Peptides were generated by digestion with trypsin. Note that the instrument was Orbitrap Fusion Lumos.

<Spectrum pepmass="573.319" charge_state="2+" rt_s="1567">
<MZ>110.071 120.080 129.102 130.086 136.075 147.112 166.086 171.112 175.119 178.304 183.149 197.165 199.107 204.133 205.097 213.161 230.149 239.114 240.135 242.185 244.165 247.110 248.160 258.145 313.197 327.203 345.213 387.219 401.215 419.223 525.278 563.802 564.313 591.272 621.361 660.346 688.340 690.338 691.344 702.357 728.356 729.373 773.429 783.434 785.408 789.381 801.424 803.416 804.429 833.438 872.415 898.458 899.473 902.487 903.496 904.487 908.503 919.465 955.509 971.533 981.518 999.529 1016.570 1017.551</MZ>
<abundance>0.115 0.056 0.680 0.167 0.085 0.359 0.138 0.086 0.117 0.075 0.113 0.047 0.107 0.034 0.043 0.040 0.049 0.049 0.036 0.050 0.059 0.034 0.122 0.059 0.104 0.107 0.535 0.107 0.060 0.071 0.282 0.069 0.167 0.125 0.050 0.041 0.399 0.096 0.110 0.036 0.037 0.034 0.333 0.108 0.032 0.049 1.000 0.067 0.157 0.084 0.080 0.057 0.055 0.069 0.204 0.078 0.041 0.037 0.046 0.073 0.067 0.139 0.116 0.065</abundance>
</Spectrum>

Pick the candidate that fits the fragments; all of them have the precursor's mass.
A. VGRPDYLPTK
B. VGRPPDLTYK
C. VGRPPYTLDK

A fits best. Looking at matched b and y ions, we get 11 for A, 4 for B and 4 for C.

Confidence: very strong
Assigned peaks: y1 (147.112); y2 (248.160); y3 (345.213); y5 (621.361); y7 (833.438); b3 (313.197); b5 (525.278); b6 (688.340); b7 (801.424); b7 2+ (401.215); b9 (999.529); y1-NH3 (130.086); y2-H2O (230.149); y3-H2O (327.203); y8-H2O (971.533); b9-H2O (981.518); a2 (129.102); a6 (660.346); a7 (773.429); parent-H2O 2+ (564.313); int. PT-CO (171.112); int. PT (199.107); imm. Y (136.075)